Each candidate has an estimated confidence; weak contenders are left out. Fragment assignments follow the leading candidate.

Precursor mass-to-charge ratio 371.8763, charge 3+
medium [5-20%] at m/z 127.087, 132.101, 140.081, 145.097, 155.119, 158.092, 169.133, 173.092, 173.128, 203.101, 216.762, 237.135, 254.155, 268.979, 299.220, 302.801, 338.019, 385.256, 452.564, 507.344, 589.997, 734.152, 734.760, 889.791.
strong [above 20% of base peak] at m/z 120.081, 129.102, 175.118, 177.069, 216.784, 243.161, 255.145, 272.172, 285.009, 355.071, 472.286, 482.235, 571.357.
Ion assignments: 472.29 [y4]; 175.12 [y1]; 158.09 [y1-NH3]
Leading candidate: KNNREPSLR
Estimated probability: 0.60
Measured neutral mass: 1112.607 Da

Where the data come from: The sample: material: conidial surface peptides (trypsin shaving); medium: potato dextrose agar. Proteolytic enzyme: trypsin. Tandem mass spectra were obtained on Q Exactive HF.